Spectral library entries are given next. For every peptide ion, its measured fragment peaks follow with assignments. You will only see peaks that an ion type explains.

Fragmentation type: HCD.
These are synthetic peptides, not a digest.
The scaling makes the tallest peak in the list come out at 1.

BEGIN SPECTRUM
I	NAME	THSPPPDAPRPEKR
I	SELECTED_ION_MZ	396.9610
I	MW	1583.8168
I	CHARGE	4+
|| Mass || INTENSITY || ion ||
|| 175.119 || 0.02 || y1 ||
|| 212.103 || 0.01 || b4 2+ ||
|| 213.087 || 0.02 || int(PD) ||
|| 239.114 || 0.02 || b2 ||
|| 260.629 || 0.06 || b5 2+ ||
|| 303.213 || 0.04 || y2 ||
|| 309.155 || 0.01 || b6 2+ ||
|| 326.146 || 0.02 || b3 ||
|| 355.865 || 0.02 || y9 3+ ||
|| 366.668 || 0.01 || b7 2+ ||
|| 388.214 || 0.02 || y10 3+ ||
|| 391.735 || 0.14 || y6 2+ ||
|| 392.458 || 0.01 || prec-H2O 4+ ||
|| 405.188 || 0.02 || b4-H2O ||
|| 407.191 || 0.01 || int(PPPD) ||
|| 423.198 || 0.17 || b4 ||
|| 427.253 || 0.22 || y7 2+ ||
|| 476.256 || 0.01 || y8-NH3 2+ ||
|| 484.767 || 0.42 || y8 2+ ||
|| 502.239 || 0.02 || b5-H2O ||
|| 520.252 || 0.08 || b5 ||
|| 524.288 || 0.05 || y9-H2O 2+ ||
|| 533.293 || 1.00 || y9 2+ ||
|| 581.818 || 0.04 || y10 2+ ||
|| 732.330 || 0.02 || b7 ||
END SPECTRUM
Assignment confidence: 0.99

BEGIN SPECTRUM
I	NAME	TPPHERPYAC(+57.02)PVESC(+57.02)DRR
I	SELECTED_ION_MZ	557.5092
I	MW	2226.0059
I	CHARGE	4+
|| Mass || INTENSITY || ion ||
|| 110.071 || 0.05 || imm(H) ||
|| 166.114 || 0.38 || y2 2+ ||
|| 171.113 || 0.31 || a2 ||
|| 175.119 || 0.11 || y1 ||
|| 199.108 || 0.10 || b2 ||
|| 235.119 || 0.10 || int(PH) ||
|| 331.220 || 0.06 || y2 ||
|| 347.158 || 0.15 || y5 2+ ||
|| 461.218 || 0.04 || y7 2+ ||
|| 483.721 || 0.15 || y15 4+ ||
|| 483.971 || 0.15 || y15 4+ iso1 ||
|| 507.984 || 0.12 || y16 4+ ||
|| 508.235 || 0.16 || y16 4+ iso1 ||
|| 509.741 || 0.12 || y8 2+ ||
|| 532.247 || 0.10 || y17 4+ ||
|| 532.497 || 0.12 || y17 4+ iso1 ||
|| 532.748 || 0.10 || y17 4+ iso2 ||
|| 589.752 || 0.04 || y9 2+ ||
|| 598.939 || 0.13 || y14 3+ ||
|| 625.273 || 0.04 || y10 2+ ||
|| 644.625 || 0.32 || y15 3+ ||
|| 676.289 || 0.04 || y5-NH3 ||
|| 676.976 || 1.00 || y16 3+ ||
|| 709.329 || 0.05 || y17 3+ ||
|| 755.333 || 0.10 || y12 2+ ||
|| 805.329 || 0.06 || y6-NH3 ||
|| 889.392 || 0.06 || y14-NH3 2+ ||
END SPECTRUM
Assignment confidence: 0.99

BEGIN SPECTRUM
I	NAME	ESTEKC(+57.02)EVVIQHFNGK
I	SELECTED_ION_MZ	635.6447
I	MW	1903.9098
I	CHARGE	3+
|| Mass || INTENSITY || ion ||
|| 102.055 || 0.18 || a1 ||
|| 110.071 || 0.30 || imm(H) ||
|| 129.102 || 0.87 || y1-H2O ||
|| 147.113 || 0.28 || y1 ||
|| 199.071 || 0.22 || b2-H2O ||
|| 204.134 || 0.28 || y2 ||
|| 217.081 || 0.21 || b2 ||
|| 229.118 || 0.20 || int(EV) ||
|| 318.178 || 0.23 || y3 ||
|| 357.173 || 0.27 || y6-NH3 2+ ||
|| 422.229 || 0.24 || y7 2+ ||
|| 465.246 || 0.58 || y4 ||
|| 517.244 || 0.19 || int(KC(+57.02)EV) ||
|| 602.304 || 1.00 || y5 ||
|| 629.639 || 0.49 || prec-H2O 3+ ||
|| 713.339 || 0.64 || y6-NH3 ||
|| 729.880 || 0.20 || y12 2+ ||
|| 730.367 || 0.80 || y6 ||
|| 843.447 || 0.99 || y7 ||
|| 864.337 || 0.44 || b7 ||
|| 925.488 || 0.19 || y8-NH3 ||
|| 942.521 || 0.46 || y8 ||
|| 945.398 || 0.29 || b8-H2O ||
|| 963.410 || 0.56 || b8 ||
|| 1062.480 || 0.24 || b9 ||
END SPECTRUM
Assignment confidence: 0.99

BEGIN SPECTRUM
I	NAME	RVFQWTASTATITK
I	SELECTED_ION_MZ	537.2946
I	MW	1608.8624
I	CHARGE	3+
|| Mass || INTENSITY || ion ||
|| 120.081 || 0.15 || b2-NH3 2+ ||
|| 129.102 || 0.29 || y1-H2O ||
|| 147.113 || 0.12 || y1 ||
|| 159.092 || 0.42 || imm(W) ||
|| 359.195 || 0.14 || b5 2+ ||
|| 400.714 || 0.16 || b6-H2O 2+ ||
|| 409.719 || 0.24 || b6 2+ ||
|| 436.232 || 0.24 || b7-H2O 2+ ||
|| 462.292 || 0.10 || y4 ||
|| 531.301 || 1.00 || b4 ||
|| 533.330 || 0.21 || y5 ||
|| 634.380 || 0.24 || y6 ||
|| 717.385 || 0.42 || b5 ||
|| 721.409 || 0.78 || y7 ||
|| 774.439 || 0.10 || y8-H2O ||
|| 792.446 || 0.82 || y8 ||
|| 800.421 || 0.13 || b6-H2O ||
|| 818.431 || 0.22 || b6 ||
|| 889.466 || 0.12 || b7 ||
|| 893.495 || 0.27 || y9 ||
END SPECTRUM
Assignment confidence: 0.99

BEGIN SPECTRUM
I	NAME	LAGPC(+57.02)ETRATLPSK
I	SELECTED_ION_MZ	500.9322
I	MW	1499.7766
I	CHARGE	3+
|| Mass || INTENSITY || ion ||
|| 147.113 || 0.01 || y1 ||
|| 157.134 || 0.16 || a2 ||
|| 185.128 || 0.15 || b2 ||
|| 242.150 || 0.02 || b3 ||
|| 331.197 || 0.06 || y3 ||
|| 420.552 || 0.06 || y11 3+ ||
|| 437.261 || 0.03 || y8 2+ ||
|| 439.559 || 0.23 || y12 3+ ||
|| 463.238 || 0.05 || y13 3+ ||
|| 494.930 || 0.02 || prec-H2O 3+ ||
|| 581.798 || 0.04 || y10 2+ ||
|| 630.324 || 0.13 || y11 2+ ||
|| 649.830 || 0.02 || y12-H2O 2+ ||
|| 658.834 || 1.00 || y12 2+ ||
|| 694.353 || 0.49 || y13 2+ ||
|| 1057.509 || 0.02 || b10 ||
END SPECTRUM
Assignment confidence: 0.99